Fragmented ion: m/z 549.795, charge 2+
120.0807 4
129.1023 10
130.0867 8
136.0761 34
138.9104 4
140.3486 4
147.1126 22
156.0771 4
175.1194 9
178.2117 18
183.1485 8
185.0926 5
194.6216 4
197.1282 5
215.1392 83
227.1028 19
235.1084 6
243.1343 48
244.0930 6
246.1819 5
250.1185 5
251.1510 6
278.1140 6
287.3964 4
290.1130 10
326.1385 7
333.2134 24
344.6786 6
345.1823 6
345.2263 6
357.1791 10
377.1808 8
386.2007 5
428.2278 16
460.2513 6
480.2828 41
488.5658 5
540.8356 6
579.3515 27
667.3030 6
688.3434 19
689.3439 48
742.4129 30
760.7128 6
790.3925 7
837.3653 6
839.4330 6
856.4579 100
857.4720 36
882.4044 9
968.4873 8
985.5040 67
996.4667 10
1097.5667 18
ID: LENYVFSVK
Confidence: high
Modifications: none
Calculated mass: 1097.5757 Da
Intensity explained: 62%
Bonds covered: 8 of 8
Protein's organism: Trichoplusia ni
Stretches of unproven order: none
Peak annotations: y7 at 856.4579 | a2 at 215.1392 | y8 at 985.5040 | b2 at 243.1343 | y4 at 480.2828 | imm Y at 136.0761 | y6 at 742.4129 | y5 at 579.3515 | y3 at 333.2134 | y1 at 147.1126 | y1-H2O at 129.1023 | b3 at 357.1791 | internal-NYV at 377.1808 | y1-NH3 at 130.0867 | internal-NY at 278.1140 | y7-NH3 at 839.4330 | internal-FS at 235.1084 | internal-EN at 244.0930 | internal-NY-CO at 250.1185 | y2 at 246.1819 | imm F at 120.0807

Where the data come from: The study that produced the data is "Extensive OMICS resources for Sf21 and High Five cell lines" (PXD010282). The study covers Spodoptera frugiperda and Trichoplusia ni. Recorded for this sample: strain: High Five; material: cells; extract: tryptic peptides, high pH reversed-phase prefractionated; method: MaxQuant Andromeda peak list, HCD FTMS. Proteolysis: trypsin. Charge deconvolution was applied to those fragments whose charge was readable.